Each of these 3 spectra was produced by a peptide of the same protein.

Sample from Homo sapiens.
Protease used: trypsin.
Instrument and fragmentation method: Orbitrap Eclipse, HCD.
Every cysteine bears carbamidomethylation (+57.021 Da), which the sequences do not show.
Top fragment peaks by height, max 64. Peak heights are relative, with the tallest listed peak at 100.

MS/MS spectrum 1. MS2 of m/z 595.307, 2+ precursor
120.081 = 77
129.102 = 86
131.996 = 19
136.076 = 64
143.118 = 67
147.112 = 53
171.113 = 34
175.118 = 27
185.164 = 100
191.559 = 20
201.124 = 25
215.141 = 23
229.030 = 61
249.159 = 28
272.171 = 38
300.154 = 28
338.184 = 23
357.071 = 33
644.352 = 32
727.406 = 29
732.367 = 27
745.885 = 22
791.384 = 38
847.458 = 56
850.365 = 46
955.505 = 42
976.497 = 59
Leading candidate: AVEVM(+15.99)CIVPR
P(correct): 0.99
Peak annotations:
120.081 = 77 <none>
129.102 = 86 <none>
131.996 = 19 <none>
136.076 = 64 <none>
143.118 = 67 <a2>
147.112 = 53 <none>
171.113 = 34 <b2>
175.118 = 27 <y1>
185.164 = 100 <none>
191.559 = 20 <none>
201.124 = 25 <none>
215.141 = 23 <none>
229.030 = 61 <none>
249.159 = 28 <none>
272.171 = 38 <y2>
300.154 = 28 <b3>
338.184 = 23 <none>
357.071 = 33 <none>
644.352 = 32 <y5>
727.406 = 29 <none>
732.367 = 27 <none>
745.885 = 22 <none>
791.384 = 38 <y6>
847.458 = 56 <none>
850.365 = 46 <none>
955.505 = 42 <y8-64>
976.497 = 59 <none>

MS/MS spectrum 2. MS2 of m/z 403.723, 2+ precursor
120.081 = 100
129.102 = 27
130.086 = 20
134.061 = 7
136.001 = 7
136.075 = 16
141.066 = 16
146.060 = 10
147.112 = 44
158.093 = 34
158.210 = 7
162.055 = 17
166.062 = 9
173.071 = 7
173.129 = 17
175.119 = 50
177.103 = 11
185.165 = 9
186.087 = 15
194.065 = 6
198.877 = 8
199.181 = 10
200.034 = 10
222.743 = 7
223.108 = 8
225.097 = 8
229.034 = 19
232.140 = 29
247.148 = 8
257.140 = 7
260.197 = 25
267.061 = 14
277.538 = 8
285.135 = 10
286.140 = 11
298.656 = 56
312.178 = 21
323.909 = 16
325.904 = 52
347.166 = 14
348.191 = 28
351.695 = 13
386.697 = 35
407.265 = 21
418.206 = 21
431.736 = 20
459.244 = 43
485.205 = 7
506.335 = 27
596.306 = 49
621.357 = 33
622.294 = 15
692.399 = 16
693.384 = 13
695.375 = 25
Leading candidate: NADVFLK
P(correct): 0.99
Peak annotations:
120.081 = 100 <imm F>
129.102 = 27 <y1-18>
130.086 = 20 <y1-17>
134.061 = 7 <none>
136.001 = 7 <none>
136.075 = 16 <none>
141.066 = 16 <none>
146.060 = 10 <none>
147.112 = 44 <y1>
158.093 = 34 <a2>
158.210 = 7 <none>
162.055 = 17 <none>
166.062 = 9 <none>
173.071 = 7 <none>
173.129 = 17 <none>
175.119 = 50 <none>
177.103 = 11 <none>
185.165 = 9 <none>
186.087 = 15 <b2>
194.065 = 6 <none>
198.877 = 8 <none>
199.181 = 10 <none>
200.034 = 10 <none>
222.743 = 7 <none>
223.108 = 8 <none>
225.097 = 8 <none>
229.034 = 19 <none>
232.140 = 29 <none>
247.148 = 8 <none>
257.140 = 7 <none>
260.197 = 25 <y2>
267.061 = 14 <none>
277.538 = 8 <none>
285.135 = 10 <none>
286.140 = 11 <int ADV>
298.656 = 56 <none>
312.178 = 21 <none>
323.909 = 16 <none>
325.904 = 52 <none>
347.166 = 14 <none>
348.191 = 28 <none>
351.695 = 13 <none>
386.697 = 35 <none>
407.265 = 21 <y3>
418.206 = 21 <none>
431.736 = 20 <none>
459.244 = 43 <none>
485.205 = 7 <none>
506.335 = 27 <y4>
596.306 = 49 <none>
621.357 = 33 <y5>
622.294 = 15 <none>
692.399 = 16 <y6>
693.384 = 13 <none>
695.375 = 25 <none>

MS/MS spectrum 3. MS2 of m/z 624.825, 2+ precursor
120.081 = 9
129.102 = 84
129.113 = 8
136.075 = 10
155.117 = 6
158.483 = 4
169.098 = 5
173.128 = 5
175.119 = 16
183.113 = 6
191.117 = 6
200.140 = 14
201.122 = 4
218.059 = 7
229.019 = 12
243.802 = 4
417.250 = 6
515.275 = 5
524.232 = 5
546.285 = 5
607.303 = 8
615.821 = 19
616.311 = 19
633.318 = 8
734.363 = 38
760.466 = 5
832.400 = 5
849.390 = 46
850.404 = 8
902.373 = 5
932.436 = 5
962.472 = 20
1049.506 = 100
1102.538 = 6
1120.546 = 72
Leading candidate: KASLDTSELER
P(correct): 0.99
Peak annotations:
120.081 = 9 <none>
129.102 = 84 <none>
129.113 = 8 <imm R>
136.075 = 10 <none>
155.117 = 6 <none>
158.483 = 4 <none>
169.098 = 5 <none>
173.128 = 5 <int SL-28>
175.119 = 16 <y1>
183.113 = 6 <b2-17>
191.117 = 6 <none>
200.140 = 14 <b2>
201.122 = 4 <int SL>
218.059 = 7 <none>
229.019 = 12 <none>
243.802 = 4 <none>
417.250 = 6 <y3>
515.275 = 5 <b5>
524.232 = 5 <none>
546.285 = 5 <y4>
607.303 = 8 <none>
615.821 = 19 <prec-18^2>
616.311 = 19 <prec-17^2>
633.318 = 8 <y5>
734.363 = 38 <y6>
760.466 = 5 <none>
832.400 = 5 <b8>
849.390 = 46 <y7>
850.404 = 8 <none>
902.373 = 5 <none>
932.436 = 5 <none>
962.472 = 20 <y8>
1049.506 = 100 <y9>
1102.538 = 6 <y10-18>
1120.546 = 72 <y10>

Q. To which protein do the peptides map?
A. Triple functional domain protein (TRIO, O75962).